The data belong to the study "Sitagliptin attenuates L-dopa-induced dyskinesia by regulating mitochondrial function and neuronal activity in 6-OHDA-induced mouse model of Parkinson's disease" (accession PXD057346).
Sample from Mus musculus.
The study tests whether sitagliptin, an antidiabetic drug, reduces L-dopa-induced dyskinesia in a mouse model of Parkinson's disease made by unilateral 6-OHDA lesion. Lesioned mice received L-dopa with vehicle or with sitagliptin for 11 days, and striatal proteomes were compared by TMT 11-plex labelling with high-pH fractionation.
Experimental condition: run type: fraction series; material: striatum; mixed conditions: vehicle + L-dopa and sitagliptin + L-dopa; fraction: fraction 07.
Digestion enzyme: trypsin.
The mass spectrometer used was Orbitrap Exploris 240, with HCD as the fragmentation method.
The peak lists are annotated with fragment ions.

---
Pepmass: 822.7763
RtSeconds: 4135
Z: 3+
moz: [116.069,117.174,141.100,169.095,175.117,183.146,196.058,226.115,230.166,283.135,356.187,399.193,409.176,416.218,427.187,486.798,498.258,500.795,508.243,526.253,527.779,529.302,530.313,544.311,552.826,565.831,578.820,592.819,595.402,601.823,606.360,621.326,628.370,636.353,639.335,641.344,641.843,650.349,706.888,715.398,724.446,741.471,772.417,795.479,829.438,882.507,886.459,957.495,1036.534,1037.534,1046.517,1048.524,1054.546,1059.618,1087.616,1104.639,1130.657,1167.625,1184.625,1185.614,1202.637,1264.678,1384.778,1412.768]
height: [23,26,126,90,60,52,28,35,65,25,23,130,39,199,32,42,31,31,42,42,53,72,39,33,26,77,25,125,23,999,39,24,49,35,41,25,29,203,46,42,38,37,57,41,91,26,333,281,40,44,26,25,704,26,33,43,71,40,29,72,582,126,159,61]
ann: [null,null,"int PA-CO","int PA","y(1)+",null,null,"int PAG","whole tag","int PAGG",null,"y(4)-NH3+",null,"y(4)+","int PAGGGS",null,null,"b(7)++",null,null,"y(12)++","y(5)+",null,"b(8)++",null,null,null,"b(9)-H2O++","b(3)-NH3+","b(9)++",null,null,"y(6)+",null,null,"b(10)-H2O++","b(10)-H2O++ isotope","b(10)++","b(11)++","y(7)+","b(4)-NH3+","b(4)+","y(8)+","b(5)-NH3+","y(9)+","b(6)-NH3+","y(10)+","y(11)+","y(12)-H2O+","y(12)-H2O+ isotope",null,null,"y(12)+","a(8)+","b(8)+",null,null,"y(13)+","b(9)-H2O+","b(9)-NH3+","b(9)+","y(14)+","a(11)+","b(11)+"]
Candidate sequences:
- [TMT6plex]-LRLEASTSDPLPAGGGSVLPGSR | 99%
Modifications: a TMT 6/10/11-plex tag on the N-terminus
Formula: C103[13C]4H181N30[15N]O35
Share of listed intensity explained: 87%
Bonds covered: 15 of 22
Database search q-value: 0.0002
Source protein: PH and SEC7 domain-containing protein 1 (Psd, Q5DTT2)
Organism: Mus musculus
Order not fixed by the main ion series: L1-E4, A5-T7, P20-S22